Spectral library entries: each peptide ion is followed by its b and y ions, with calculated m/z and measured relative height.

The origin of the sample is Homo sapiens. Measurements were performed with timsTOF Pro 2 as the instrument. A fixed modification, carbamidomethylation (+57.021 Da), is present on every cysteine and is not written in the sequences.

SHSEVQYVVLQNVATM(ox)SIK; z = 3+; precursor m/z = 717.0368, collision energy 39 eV
225.098 34% <b2>,
347.229 29% <y3>,
416.185 70% <b7(2+)>,
441.173 48% <b4>,
465.719 38% <b8(2+)>,
494.264 31% <y4>,
515.254 48% <b9(2+)>,
540.241 49% <b5>,
571.796 43% <b10(2+)>,
595.312 18% <y5>,
610.339 65% <y11(2+)>,
666.349 34% <y6>,
668.300 62% <b6>,
692.846 23% <b12(2+)>,
741.405 40% <y13(2+)>,
742.381 32% <b13(2+)>,
765.417 24% <y7>,
805.435 39% <y14(2+)>,
831.363 100% <b7>,
879.460 47% <y8>,
930.432 49% <b8>,
1007.519 43% <y9>,
1029.500 59% <b9>,
1031.536 35% <y18(2+)>,
1120.603 5% <y10>,
1142.584 43% <b10>,
1219.672 61% <y11>,
1270.643 21% <b11>,
1318.740 16% <y12>,
1481.803 20% <y13>

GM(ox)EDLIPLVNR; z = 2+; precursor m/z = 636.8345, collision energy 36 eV
205.064 13% <b2>,
289.162 10% <y2>,
334.107 10% <b3>,
388.230 9% <y3>,
449.134 20% <b4>,
501.314 7% <y4>,
562.218 24% <b5>,
598.367 100% <y5>,
675.302 18% <b6>,
711.451 14% <y6>,
824.535 13% <y7>,
939.562 7% <y8>,
1068.605 31% <y9>

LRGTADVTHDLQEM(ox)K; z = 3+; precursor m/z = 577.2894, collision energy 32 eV
294.148 17% <y2>,
407.725 66% <b8(2+)>,
423.191 38% <y3>,
476.254 98% <b9(2+)>,
509.237 100% <y8(2+)>,
533.767 68% <b10(2+)>,
551.249 44% <y4>,
558.771 53% <y9(2+)>,
590.309 57% <b11(2+)>,
614.326 44% <b6>,
654.339 74% <b12(2+)>,
664.333 77% <y5>,
713.394 38% <b7>,
718.860 77% <b13(2+)>,
730.838 73% <y13(2+)>,
779.360 86% <y6>,
792.378 57% <b14(2+)>,
814.442 70% <b8>,
916.419 7% <y7>,
951.501 58% <b9>,
1017.467 58% <y8>,
1066.528 30% <b10>,
1179.612 35% <b11>

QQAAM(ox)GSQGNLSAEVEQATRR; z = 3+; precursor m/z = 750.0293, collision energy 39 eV
257.124 28% <b2>,
328.162 57% <b3>,
331.220 27% <y2>,
399.199 46% <b4>,
430.241 53% <y7(2+)>,
573.797 37% <y10(2+)>,
630.339 100% <y11(2+)>,
631.363 14% <y5>,
690.288 44% <b7>,
715.871 56% <y13(2+)>,
779.900 38% <y14(2+)>,
823.416 43% <y15(2+)>,
851.927 78% <y16(2+)>,
859.474 34% <y7>,
925.445 45% <y17(2+)>,
960.963 34% <y18(2+)>,
988.517 35% <y8>,
996.482 82% <y19(2+)>,
1059.554 45% <y9>,
1060.511 42% <y20(2+)>,
1146.586 33% <y10>,
1645.825 6% <y15>

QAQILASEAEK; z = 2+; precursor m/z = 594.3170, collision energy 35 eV
276.155 53% <y2>,
328.162 33% <b3>,
347.193 30% <y3>,
476.235 14% <y4>,
563.267 53% <y5>,
634.304 100% <y6>,
712.399 39% <b7>,
747.388 39% <y7>,
860.472 27% <y8>,
988.531 60% <y9>,
1041.521 21% <b10>,
1059.568 29% <y10>

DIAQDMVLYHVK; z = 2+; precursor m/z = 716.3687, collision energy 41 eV
300.155 73% <b3>,
383.240 62% <y3>,
428.214 65% <b4>,
543.241 40% <b5>,
546.303 52% <y4>,
659.388 100% <y5>,
674.281 50% <b6>,
758.456 100% <y6>,
773.350 38% <b7>,
886.434 36% <b8>,
889.496 50% <y7>,
1004.523 80% <y8>,
1132.582 58% <y9>,
1203.619 81% <y10>

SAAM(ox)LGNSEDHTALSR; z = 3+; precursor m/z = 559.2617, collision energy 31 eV
262.151 46% <y2>,
342.693 93% <y6(2+)>,
375.235 68% <y3>,
377.149 37% <b4>,
446.272 29% <y4>,
490.233 33% <b5>,
508.244 100% <y9(2+)>,
547.320 75% <y5>,
565.265 68% <y10(2+)>,
593.776 60% <y11(2+)>,
650.318 96% <y12(2+)>,
684.379 59% <y6>,
723.836 40% <y13(2+)>,
751.333 51% <b15(2+)>,
759.354 57% <y14(2+)>,
794.873 33% <y15(2+)>,
799.406 43% <y7>,
928.448 31% <y8>,
1015.480 25% <y9>,
1129.523 23% <y10>,
1186.545 21% <y11>

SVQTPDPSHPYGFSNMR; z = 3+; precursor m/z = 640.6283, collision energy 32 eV
315.166 83% <b3>,
486.224 49% <y8(2+)>,
507.234 24% <y4>,
554.753 52% <y9(2+)>,
646.796 68% <y11(2+)>,
654.303 30% <y5>,
704.309 43% <y12(2+)>,
711.324 45% <y6>,
752.836 58% <y13(2+)>,
803.359 35% <y14(2+)>,
867.389 100% <y15(2+)>,
874.388 23% <y7>,
971.440 58% <y8>,
1046.490 17% <b10>,
1108.499 9% <y9>,
1195.531 33% <y10>,
1407.611 23% <y12>

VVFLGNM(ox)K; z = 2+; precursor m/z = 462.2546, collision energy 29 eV
294.148 66% <y2>,
346.213 72% <b3>,
465.213 57% <y4>,
578.297 97% <y5>,
725.365 100% <y6>,
777.396 23% <b7>,
824.433 44% <y7>

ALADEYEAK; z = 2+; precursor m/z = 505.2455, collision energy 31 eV
218.150 39% <y2>,
347.193 13% <y3>,
500.235 36% <b5>,
510.256 24% <y4>,
639.298 20% <y5>,
754.325 52% <y6>,
825.362 100% <y7>,
938.447 24% <y8>

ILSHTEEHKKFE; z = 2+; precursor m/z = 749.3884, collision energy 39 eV
295.129 39% <y2>,
423.224 99% <y3>,
451.266 64% <b4>,
551.319 46% <y4>,
552.314 46% <b5>,
681.357 9% <b6>,
688.378 52% <y5>,
810.399 66% <b7>,
817.420 66% <y6>,
946.463 68% <y7>,
947.458 100% <b8>,
1047.510 32% <y8>,
1075.553 44% <b9>,
1184.569 25% <y9>,
1203.648 7% <b10>

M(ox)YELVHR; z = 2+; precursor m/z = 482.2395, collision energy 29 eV
312.178 57% <y2>,
411.246 100% <y3>,
440.149 44% <b3>,
553.233 62% <b4>,
653.373 59% <y5>,
789.360 34% <b6>

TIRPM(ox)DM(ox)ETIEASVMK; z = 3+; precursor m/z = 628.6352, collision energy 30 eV
278.153 77% <y2>,
371.240 50% <b3>,
389.212 65% <y7(2+)>,
439.199 84% <b7(2+)>,
464.254 47% <y4>,
503.720 100% <b8(2+)>,
535.291 84% <y5>,
554.244 50% <b9(2+)>,
610.786 91% <b10(2+)>,
615.328 7% <b5>,
664.333 33% <y6>,
675.307 60% <b11(2+)>,
730.355 41% <b6>,
757.333 63% <y13(2+)>,
777.417 65% <y7>,
803.876 42% <b14(2+)>,
835.383 57% <y14(2+)>,
877.391 7% <b7>,
878.465 44% <y8>,
891.925 34% <y15(2+)>,
1006.433 47% <b8>,
1007.508 7% <y9>,
1107.481 91% <b9>,
1507.677 7% <b13>

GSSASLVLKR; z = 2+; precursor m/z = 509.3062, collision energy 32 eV
303.130 16% <b4>,
303.214 40% <y2>,
390.162 37% <b5>,
416.298 43% <y3>,
503.246 34% <b6>,
515.366 100% <y4>,
602.314 15% <b7>,
628.450 44% <y5>,
715.482 97% <y6>,
786.520 48% <y7>,
873.552 25% <y8>